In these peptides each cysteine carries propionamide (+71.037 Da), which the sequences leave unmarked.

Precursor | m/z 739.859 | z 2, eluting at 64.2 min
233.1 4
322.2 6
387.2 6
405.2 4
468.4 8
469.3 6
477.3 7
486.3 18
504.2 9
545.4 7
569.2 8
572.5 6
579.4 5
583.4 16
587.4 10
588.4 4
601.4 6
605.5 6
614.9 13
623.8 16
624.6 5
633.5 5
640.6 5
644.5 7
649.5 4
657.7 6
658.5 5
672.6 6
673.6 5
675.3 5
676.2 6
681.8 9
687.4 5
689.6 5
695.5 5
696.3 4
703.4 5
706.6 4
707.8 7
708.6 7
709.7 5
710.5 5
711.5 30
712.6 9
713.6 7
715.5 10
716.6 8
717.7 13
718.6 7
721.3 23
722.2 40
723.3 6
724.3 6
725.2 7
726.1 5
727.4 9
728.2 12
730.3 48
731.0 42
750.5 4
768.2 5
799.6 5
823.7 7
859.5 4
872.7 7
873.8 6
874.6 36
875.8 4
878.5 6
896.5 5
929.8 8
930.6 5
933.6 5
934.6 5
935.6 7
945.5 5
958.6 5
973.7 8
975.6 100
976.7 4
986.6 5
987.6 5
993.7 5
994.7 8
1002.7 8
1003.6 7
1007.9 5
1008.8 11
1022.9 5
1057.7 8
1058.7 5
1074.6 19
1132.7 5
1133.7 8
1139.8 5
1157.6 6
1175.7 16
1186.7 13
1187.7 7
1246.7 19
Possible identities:
1. TMATVTYQNFFR - 99%
Modifications: none
Calculated monoisotopic mass: 1477.7024 Da
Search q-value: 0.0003
Protein: Protein translocase subunit SecA 2 (secA2, Q183M9)
Species: Clostridioides difficile
Annotation: 975.6 -> y7, 874.6 -> y6, 711.5 -> y5, 1074.6 -> y8, 1246.7 -> y10, 486.3 -> b5-H2O, 623.8 -> y10++, 1175.7 -> y9, 583.4 -> y4, 614.9 -> y10-H2O++, 587.4 -> b6-H2O, 712.6 -> y5 iso1, 504.2 -> b5, 469.3 -> y3, 878.5 -> b8-H2O, 387.2 -> b4-H2O, 605.5 -> b6, 322.2 -> y2, 1157.6 -> b10, 896.5 -> b8, 958.6 -> y7-NH3, 750.5 -> b7-H2O, 405.2 -> b4, 976.7 -> y7 iso1

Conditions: Origin (species): Clostridioides difficile 630. Sample conditions: strain: 630Δerm; material: cells; extract: cytosolic protein fraction; medium: brain heart infusion (BHI) complex medium; time: late exponential phase; internal standard: 15N-labelled cells grown on 15N-CDCM. The proteins were cleaved with trypsin. For these measurements the instrument was LTQ Orbitrap Velos and fragmentation was done by CID. Fragment tolerance: 0.5 m/z.